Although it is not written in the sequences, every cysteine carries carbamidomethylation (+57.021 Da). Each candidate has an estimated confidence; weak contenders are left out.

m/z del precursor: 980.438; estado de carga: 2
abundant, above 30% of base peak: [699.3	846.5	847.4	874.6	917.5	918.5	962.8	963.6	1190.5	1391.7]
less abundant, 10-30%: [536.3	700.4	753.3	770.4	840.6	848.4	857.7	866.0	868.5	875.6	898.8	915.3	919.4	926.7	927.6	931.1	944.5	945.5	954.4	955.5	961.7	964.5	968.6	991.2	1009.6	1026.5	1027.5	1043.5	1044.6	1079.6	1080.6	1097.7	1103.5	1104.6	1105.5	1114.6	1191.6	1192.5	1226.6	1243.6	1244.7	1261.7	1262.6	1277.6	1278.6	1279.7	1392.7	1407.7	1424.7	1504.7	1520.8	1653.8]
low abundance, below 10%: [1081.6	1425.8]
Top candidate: LVNNQNSSWAFYNDCK
Est. probability: 0.99
PTMs: only the fixed ones | Calculated monoisotopic mass: 1958.8581 Da | Share of listed intensity explained: 60% | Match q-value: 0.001 | Protein's organism: Leishmania infantum | Order not fixed by the main ion series: L1-V2, N3-Q5, N13-D14, C15-K16
Peak assignments: 536.3: y4, 699.3: y5, 700.4: y5 isotope, 770.4: b7, 846.5: y6, 847.4: y6 isotope, 874.6: y14²⁺, 917.5: y7, 918.5: y7 isotope, 1026.5: b9-NH3, 1043.5: b9, 1044.6: b9 isotope, 1097.7: b10-NH3, 1103.5: y8, 1104.6: y8 isotope, 1114.6: b10, 1190.5: y9, 1191.6: y9 isotope, 1243.6: b11-H2O, 1244.7: b11-NH3, 1261.7: b11, 1262.6: b11 isotope, 1277.6: y10, 1391.7: y11, 1392.7: y11 isotope, 1407.7: b12-NH3, 1424.7: b12, 1425.8: b12 isotope, 1520.8: b13-H2O, 1653.8: b14

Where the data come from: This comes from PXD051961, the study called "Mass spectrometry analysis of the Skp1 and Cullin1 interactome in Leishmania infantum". The sample is from Leishmania infantum. Recorded for this sample: material: promastigote cells; genotype: parental Cas9 T7 (untagged control); treatment: anti-myc pull-down, no bait (control); extract: anti-myc immunoprecipitate, on-bead tryptic digest. The peptides result from digestion with trypsin. The instrument was LTQ Orbitrap Velos, and the fragmentation method was CID. Fragments were measured at unit resolution, so match them within 0.5 m/z.